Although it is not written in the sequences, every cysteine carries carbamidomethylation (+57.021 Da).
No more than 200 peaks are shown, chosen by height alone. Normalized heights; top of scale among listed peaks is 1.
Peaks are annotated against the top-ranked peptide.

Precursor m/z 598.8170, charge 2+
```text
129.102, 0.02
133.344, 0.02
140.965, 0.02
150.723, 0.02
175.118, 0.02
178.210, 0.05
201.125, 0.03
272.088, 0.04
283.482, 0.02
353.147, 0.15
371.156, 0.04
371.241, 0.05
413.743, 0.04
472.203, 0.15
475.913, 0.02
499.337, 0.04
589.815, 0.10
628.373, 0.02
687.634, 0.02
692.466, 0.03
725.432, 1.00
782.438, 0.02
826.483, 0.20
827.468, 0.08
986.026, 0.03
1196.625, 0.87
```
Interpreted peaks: 175.118 (y1); 371.241 (y3); 499.337 (y4); 628.373 (y5); 725.432 (y6); 826.483 (y7); 413.743 (y7 2+); 272.088 (b3); 371.156 (b4); 472.203 (b5); 353.147 (b4-H2O); 589.815 (parent-H2O 2+); 1196.625 (parent); 201.125 (internal VT)
Rank 1: SN[-17.0265]SVTPEKPVR (likely, 70%)
Precursor neutral mass: 1195.619 Da

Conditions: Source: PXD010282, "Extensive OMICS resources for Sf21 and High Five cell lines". The study covers Spodoptera frugiperda and Trichoplusia ni. Sample details: strain: High Five; material: cells; extract: tryptic peptides, high pH reversed-phase prefractionated; method: MaxQuant Andromeda peak list, HCD FTMS. Proteolytic enzyme: trypsin. The software merged each recognised isotope cluster into one peak at charge 1.